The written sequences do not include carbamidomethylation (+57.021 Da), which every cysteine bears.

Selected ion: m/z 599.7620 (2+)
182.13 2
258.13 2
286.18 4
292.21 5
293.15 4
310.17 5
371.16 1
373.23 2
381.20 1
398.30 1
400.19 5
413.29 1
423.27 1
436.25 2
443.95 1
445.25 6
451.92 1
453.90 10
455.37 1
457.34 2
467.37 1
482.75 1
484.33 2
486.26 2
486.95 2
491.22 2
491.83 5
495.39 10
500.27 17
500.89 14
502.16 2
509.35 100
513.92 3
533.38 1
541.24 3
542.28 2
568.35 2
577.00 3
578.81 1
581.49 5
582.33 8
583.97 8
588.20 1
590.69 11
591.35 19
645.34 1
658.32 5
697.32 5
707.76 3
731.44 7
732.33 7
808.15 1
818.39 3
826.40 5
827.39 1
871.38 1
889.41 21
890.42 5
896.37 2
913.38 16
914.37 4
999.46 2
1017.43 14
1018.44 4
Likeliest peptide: DGLSERCAQY (0.99)
Elemental formula: C48H75N15O19S | Calculated mass: 1197.5084 Da | Precursor mass error: +0.8 ppm | Intensity explained: 64% | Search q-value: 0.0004 | Measured neutral mass: 1197.509 Da | Order not fixed by the main ion series: D1-G2
Peaks accounted for: 182.13 is y(1) | 258.13 is a(3) | 286.18 is b(3) | 292.21 is y(2)-H2O | 310.17 is y(2) | 373.23 is b(4) | 381.20 is y(3) | 445.25 is b(8)++ | 500.27 is b(9)-H2O++ | 509.35 is b(9)++ | 513.92 is y(8)++ | 541.24 is y(4) | 590.69 is prec-H2O++ | 658.32 is b(6) | 697.32 is y(5) | 818.39 is b(7) | 826.40 is y(6) | 827.39 is y(6) iso1 | 889.41 is b(8) | 890.42 is b(8) iso1 | 896.37 is y(7)-NH3 | 913.38 is y(7) | 914.37 is y(7) iso1 | 1017.43 is b(9) | 1018.44 is b(9) iso1

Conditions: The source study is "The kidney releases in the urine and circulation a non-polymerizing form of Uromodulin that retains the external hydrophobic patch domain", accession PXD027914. Derived from Homo sapiens. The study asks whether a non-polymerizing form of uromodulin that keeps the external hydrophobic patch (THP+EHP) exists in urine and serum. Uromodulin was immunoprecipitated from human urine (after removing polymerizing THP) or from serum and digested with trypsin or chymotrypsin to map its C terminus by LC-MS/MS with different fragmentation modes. Experimental condition: method: Orbitrap Fusion Lumos, chymotrypsin digest, CID. The peptides come from proteins digested with chymotrypsin. Acquired with CID fragmentation. Low-resolution MS/MS; allow 0.5 m/z on fragment masses.